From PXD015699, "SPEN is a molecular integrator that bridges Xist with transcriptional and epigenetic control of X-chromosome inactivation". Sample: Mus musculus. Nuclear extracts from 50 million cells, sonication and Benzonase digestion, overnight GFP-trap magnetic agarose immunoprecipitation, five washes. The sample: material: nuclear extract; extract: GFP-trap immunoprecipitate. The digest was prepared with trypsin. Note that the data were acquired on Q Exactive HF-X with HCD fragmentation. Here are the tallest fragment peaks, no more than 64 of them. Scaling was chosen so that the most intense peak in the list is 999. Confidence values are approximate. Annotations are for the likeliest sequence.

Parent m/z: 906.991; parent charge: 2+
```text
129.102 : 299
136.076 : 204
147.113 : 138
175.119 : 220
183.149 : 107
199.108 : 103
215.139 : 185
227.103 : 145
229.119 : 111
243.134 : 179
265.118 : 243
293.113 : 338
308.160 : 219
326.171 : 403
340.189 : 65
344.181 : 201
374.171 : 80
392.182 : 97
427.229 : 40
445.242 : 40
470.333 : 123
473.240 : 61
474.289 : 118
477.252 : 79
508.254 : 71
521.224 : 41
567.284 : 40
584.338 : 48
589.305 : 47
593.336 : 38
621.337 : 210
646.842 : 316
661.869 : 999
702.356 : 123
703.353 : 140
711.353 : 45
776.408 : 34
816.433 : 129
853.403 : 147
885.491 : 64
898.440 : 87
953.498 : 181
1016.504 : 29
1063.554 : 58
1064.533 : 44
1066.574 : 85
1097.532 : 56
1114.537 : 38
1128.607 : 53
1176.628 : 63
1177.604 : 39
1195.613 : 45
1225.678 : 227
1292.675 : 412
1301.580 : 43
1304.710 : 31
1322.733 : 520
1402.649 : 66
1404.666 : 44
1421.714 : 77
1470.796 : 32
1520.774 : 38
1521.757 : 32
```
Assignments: 147.11 = y1 +K, 470.33 = y4 +PIL, 1225.68 = y12, 1322.73 = y13 +P, 661.87 = y13 2+, 243.13 = b2 +EI, 344.18 = b3 +T, 129.10 = y1-H2O, 1304.71 = y13-H2O, 326.17 = b3-H2O, 473.24 = b4-H2O, 215.14 = a2
Top hit: EITFPPGSVEASQPILK (very high)
Mods: none; Cleavages seen: 6 of 16; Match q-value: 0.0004; From protein: AT-rich interactive domain-containing protein 1B (Arid1b, E9Q4N7); Protein positions: 1662-1678; Organism: Mus musculus; Measured neutral mass: 1811.967 Da; Order taken from the database: E1-I2, P6-Q13, P14-L16
Likely also present: EYVEPELHINDLWR (2+, m/z 906.95): 175.12 = y1, 293.11 = b2, 392.18 = b3, 521.22 = b4, 589.31 = y4, 703.35 = y5, 816.43 = y6, 953.50 = y7, 1066.57 = y8, 1292.68 = y10, 1421.71 = y11